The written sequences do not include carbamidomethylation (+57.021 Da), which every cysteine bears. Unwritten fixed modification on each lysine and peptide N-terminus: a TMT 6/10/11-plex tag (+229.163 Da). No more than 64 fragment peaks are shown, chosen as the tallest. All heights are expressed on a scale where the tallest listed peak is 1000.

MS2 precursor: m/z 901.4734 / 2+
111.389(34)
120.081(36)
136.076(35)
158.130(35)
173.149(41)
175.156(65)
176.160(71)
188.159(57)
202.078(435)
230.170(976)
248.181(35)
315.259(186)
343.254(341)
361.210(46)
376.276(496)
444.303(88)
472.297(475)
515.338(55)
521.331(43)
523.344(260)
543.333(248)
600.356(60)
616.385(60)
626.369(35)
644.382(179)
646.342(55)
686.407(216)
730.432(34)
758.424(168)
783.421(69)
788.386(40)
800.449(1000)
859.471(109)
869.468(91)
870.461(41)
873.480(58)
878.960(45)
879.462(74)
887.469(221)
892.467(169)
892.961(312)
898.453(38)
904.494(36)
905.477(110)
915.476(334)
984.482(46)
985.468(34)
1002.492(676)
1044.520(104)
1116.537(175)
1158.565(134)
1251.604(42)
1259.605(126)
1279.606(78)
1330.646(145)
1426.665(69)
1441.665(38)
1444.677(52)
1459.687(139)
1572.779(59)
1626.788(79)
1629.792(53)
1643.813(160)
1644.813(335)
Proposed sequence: LEATNEN[Deamidated]NYFK
Match probability: 99%
Molecular formula: C75[13C]8H126N16[15N]2O26 | Explained intensity: 78% | Bond coverage: 10 of 10 | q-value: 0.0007 | Measured neutral mass: 1800.932 Da | Order not shown by the fragments: none
Matched peaks:
376.276,y1
523.344,y2
686.407,y3
800.449,y4
915.476,y5
1044.520,y6
1158.565,y7
1259.605,y8
1330.646,y9
1459.687,y10
343.254,b1
472.297,b2
543.333,b3
644.382,b4
758.424,b5
887.469,b6
1002.492,b7
1116.537,b8
1279.606,b9
1426.665,b10
783.421,y4-17
898.453,y5-17
626.369,b4-18
984.482,b7-18
985.468,b7-17
315.259,a1
444.303,a2
515.338,a3
616.385,a4
730.432,a5
859.471,a6
1251.604,a9
892.467,precursor-18^2
892.961,precursor-17^2
120.081,Imm-F
136.076,Imm-Y
230.170,whole tag

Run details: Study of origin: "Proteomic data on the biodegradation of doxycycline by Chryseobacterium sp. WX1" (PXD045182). The biological material was derived from Chryseobacterium sp. P567. The sample: strain: WX1; material: cells; time: 24 h; medium: doxycycline degradation medium. The sample was digested using trypsin. Instrument used: Orbitrap Exploris 480. Fragmentation used: HCD.